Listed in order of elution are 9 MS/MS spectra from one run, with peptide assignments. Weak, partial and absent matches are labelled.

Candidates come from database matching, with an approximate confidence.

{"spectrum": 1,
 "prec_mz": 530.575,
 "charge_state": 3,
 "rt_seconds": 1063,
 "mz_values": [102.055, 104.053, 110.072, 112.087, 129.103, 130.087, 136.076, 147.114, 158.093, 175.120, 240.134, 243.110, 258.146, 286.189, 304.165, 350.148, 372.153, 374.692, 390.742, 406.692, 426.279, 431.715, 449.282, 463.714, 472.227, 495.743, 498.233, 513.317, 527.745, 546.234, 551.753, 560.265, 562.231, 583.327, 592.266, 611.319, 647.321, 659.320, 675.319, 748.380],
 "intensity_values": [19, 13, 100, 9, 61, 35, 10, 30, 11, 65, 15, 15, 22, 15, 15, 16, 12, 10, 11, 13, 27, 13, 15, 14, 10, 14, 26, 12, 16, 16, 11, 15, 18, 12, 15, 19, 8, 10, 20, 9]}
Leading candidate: RM(+15.99)EELHNQEMQ(+0.98)K [very likely]
Protein: Splicing factor, proline- and glutamine-rich (SFPQ, P23246) | Location: 548-559
Ions assigned: immonium E 102.055 | immonium M 104.053 | immonium H 110.072 | immonium R-17 112.087 | y1-18 129.103 | y1-17 130.087 | y1 147.114 | y2-18 258.146 | int NQE 372.153 | b6^2 406.692 | b7^2 463.714 | b4-64 498.233 | b8^2 527.745 | b4 562.231 | b9^2 592.266 | b5-64 611.319 | a5 647.321 | b5 675.319 | b6-64 748.380

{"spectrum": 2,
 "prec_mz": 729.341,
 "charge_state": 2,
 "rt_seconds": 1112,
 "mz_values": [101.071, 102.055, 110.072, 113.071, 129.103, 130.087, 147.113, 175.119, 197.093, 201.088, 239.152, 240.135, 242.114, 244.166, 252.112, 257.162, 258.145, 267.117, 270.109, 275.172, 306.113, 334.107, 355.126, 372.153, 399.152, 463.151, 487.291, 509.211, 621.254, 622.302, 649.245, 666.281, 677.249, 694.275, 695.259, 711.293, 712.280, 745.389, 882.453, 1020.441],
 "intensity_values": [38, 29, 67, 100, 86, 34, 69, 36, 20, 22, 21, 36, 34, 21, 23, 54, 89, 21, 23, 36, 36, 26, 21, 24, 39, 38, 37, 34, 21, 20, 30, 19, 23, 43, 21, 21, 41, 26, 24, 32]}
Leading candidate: M(+15.99)E(+57.02)ELHNQEVQK [likely]
Ions assigned: immonium Q 101.071 | immonium E 102.055 | immonium H 110.072 | y1-18 129.103 | y1-17 130.087 | y1 147.113 | y2-18 257.162 | y2-17 258.145 | b2-64 270.109 | y2 275.172 | a2 306.113 | b2 334.107 | int NQE 372.153 | b3-64 399.152 | b3 463.151 | int HNQE 509.211 | y6 745.389 | y7 882.453 | b8-64 1020.441

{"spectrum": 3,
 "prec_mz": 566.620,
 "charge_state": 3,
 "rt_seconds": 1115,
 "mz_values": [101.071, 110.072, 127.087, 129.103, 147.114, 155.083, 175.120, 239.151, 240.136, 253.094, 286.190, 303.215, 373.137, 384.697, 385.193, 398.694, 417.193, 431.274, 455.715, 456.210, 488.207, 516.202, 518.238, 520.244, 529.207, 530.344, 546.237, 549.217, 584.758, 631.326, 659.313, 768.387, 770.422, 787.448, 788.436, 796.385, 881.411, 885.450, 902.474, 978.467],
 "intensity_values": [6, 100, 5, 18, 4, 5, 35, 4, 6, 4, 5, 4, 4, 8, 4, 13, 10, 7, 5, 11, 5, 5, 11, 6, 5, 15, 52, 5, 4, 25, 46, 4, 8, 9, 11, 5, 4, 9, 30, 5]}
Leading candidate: RMEELHN(+0.98)QEVQKR [likely] or RMEELHNQ(+0.98)EVQKR [long shot]
Protein: Non-POU domain-containing octamer-binding protein (NONO, Q15233) | Location: 325-337
Ions assigned (best match): immonium Q 101.071 | immonium H 110.072 | y1 175.120 | int HN(+0.98) 253.094 | y2-17 286.190 | y2 303.215 | int N(+0.98)QE 373.137 | b6^2 398.694 | b3 417.193 | y3 431.274 | b7^2 456.210 | a4 518.238 | b4-17 529.207 | y4 530.344 | b4 546.237 | b9^2 584.758 | a6 768.387 | y6-17 770.422 | y6 787.448 | b6 796.385 | y7-17 885.450 | y7 902.474

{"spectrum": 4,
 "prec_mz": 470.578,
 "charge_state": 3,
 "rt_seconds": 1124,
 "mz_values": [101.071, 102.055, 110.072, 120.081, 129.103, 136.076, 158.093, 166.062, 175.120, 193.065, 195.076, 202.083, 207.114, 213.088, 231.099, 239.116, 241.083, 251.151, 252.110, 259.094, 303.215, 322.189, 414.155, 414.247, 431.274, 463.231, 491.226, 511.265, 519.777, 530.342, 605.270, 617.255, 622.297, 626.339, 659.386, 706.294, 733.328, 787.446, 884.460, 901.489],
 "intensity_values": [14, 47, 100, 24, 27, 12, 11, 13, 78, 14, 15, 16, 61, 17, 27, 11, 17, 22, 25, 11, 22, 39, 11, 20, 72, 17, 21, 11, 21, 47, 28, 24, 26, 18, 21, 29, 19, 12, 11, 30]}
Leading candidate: EELHNQEVQKR [near certain]
Protein: Non-POU domain-containing octamer-binding protein (NONO, Q15233) | Location: 327-337
Ions assigned: immonium Q 101.071 | a1 102.055 | immonium H 110.072 | y1-17 158.093 | y1 175.120 | a2 231.099 | b2-18 241.083 | int LH 251.151 | int HN 252.110 | b2 259.094 | y2 303.215 | y3-17 414.247 | y3 431.274 | b4-18 491.226 | y8-17^2 511.265 | y8^2 519.777 | y4 530.342 | b5-18 605.270 | y5 659.386 | b6-18 733.328 | y6 787.446 | y7-17 884.460 | y7 901.489

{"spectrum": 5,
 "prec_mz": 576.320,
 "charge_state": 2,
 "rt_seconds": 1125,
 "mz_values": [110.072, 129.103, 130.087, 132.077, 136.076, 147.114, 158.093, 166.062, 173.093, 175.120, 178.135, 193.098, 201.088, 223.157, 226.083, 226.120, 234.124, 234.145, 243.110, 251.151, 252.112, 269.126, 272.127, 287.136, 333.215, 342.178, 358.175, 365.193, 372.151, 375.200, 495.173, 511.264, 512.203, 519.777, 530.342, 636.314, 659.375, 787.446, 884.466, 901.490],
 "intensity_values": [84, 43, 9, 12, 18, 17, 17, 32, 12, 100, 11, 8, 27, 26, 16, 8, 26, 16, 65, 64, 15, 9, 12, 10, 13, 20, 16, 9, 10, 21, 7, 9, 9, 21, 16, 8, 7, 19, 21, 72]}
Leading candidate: LHNQEVQKR [near certain]
Protein: Non-POU domain-containing octamer-binding protein (NONO, Q15233) | Location: 329-337
Ions assigned: immonium H 110.072 | y1-17 158.093 | y1 175.120 | a2 223.157 | int NQ 243.110 | b2 251.151 | int HN 252.112 | b3 365.193 | int NQE 372.151 | y8-17^2 511.264 | y8^2 519.777 | y4 530.342 | y6 787.446 | y7-17 884.466 | y7 901.490

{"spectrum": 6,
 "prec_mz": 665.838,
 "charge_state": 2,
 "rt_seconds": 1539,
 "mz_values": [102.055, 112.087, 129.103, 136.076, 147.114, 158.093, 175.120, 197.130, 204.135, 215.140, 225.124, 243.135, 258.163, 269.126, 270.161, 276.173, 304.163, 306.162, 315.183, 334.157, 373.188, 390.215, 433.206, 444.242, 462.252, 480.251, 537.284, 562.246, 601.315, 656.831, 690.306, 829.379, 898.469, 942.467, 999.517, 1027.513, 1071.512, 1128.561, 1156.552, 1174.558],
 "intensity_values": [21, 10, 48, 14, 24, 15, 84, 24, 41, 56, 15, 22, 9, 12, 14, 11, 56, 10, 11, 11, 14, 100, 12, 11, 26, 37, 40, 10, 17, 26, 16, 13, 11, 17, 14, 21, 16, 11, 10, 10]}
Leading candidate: Q(+0.98)LELRQEEER [near certain]
Protein: Non-POU domain-containing octamer-binding protein (NONO, Q15233) | Location: 339-348
Ions assigned: a1 102.055 | immonium R-17 112.087 | y1-17 158.093 | y1 175.120 | a2 215.140 | b2-18 225.124 | b2 243.135 | y2 304.163 | y3 433.206 | y7^2 480.251 | y4 562.246 | y9^2 601.315 | prec-18^2 656.831 | y5 690.306 | y6-17 829.379 | b7 898.469 | y7-17 942.467 | a8 999.517 | b8 1027.513 | y8-17 1071.512 | a9 1128.561 | b9 1156.552

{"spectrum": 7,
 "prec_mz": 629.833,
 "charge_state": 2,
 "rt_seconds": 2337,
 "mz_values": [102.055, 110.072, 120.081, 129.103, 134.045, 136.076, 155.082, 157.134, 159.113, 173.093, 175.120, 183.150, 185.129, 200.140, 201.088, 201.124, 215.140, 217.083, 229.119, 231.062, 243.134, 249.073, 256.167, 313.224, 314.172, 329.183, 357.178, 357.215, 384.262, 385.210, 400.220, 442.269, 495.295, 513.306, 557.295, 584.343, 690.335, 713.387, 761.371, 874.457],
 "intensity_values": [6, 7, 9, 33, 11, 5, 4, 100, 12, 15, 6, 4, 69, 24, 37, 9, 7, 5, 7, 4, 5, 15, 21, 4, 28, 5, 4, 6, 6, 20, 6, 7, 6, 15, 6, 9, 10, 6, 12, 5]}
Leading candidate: ALAEIAKAELDD [near certain]
Protein: Splicing factor, proline- and glutamine-rich (SFPQ, P23246) | Location: 343-354
Ions assigned: immonium E 102.055 | y1 134.045 | a2 157.134 | int AE-28 173.093 | b2 185.129 | int AK 200.140 | int AE 201.088 | int LD-28 201.124 | int EI-28 215.140 | int LD 229.119 | y2-18 231.062 | int EI 243.134 | y2 249.073 | b3 256.167 | int IAK 313.224 | int LAE 314.172 | int KAE 329.183 | a4 357.215 | int IAKA 384.262 | b4 385.210 | int AKAE 400.220 | int EIAK 442.269 | y6 690.335 | y7 761.371 | y8 874.457

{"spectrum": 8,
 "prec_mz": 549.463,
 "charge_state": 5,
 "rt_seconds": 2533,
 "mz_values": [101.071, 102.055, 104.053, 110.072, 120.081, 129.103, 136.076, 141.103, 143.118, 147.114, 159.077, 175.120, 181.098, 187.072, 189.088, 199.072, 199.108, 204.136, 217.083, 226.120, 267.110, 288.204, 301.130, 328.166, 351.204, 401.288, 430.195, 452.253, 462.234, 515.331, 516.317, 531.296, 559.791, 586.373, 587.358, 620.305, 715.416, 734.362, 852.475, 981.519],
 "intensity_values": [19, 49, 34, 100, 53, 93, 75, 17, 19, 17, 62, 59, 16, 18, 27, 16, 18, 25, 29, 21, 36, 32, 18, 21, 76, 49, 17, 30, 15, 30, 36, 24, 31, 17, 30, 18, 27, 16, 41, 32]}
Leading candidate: DAKDKLESEMEDAYHEHQAN(+0.98)LLR [very likely] or DAKDKLESEMEDAYHEHQ(+0.98)ANLLR [long shot]
Protein: Splicing factor, proline- and glutamine-rich (SFPQ, P23246) | Location: 514-536
Ions assigned (best match): immonium Q 101.071 | immonium E 102.055 | immonium M 104.053 | immonium H 110.072 | immonium Y 136.076 | a2 159.077 | y1 175.120 | b2 187.072 | int ES-28 189.088 | int ES-18 199.072 | int ES 217.083 | int HE 267.110 | y2 288.204 | int YH 301.130 | y3 401.288 | b4 430.195 | y4 516.317 | y9^2 559.791 | y5 587.358 | y6 715.416 | y12^2 734.362 | y7 852.475 | y8 981.519

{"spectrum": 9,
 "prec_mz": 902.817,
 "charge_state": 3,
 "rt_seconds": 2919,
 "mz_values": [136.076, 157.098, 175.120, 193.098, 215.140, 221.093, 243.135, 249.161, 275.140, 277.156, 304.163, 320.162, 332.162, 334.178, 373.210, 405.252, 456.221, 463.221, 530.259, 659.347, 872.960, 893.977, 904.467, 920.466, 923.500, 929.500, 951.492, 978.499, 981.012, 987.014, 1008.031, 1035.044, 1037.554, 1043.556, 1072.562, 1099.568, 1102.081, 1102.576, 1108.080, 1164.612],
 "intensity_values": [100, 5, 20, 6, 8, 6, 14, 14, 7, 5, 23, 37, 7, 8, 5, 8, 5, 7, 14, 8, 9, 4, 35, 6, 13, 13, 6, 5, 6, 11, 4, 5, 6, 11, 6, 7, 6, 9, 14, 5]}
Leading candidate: KQITMEELVRSQVM(+15.99)DEATALQLR selected as M+1 [long shot]
Ions assigned: y1 175.120 | y16^2 923.500 | b9 1072.562 | y10-64 1099.568

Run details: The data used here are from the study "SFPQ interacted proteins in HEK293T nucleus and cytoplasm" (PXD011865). organism=Homo sapiens. Recorded for this sample: strain: HEK293T; material: nuclear fraction; extract: anti-SFPQ immunoprecipitation. The peptides come from proteins digested with trypsin. Fragmentation was carried out by HCD, with LTQ Orbitrap Elite as the instrument.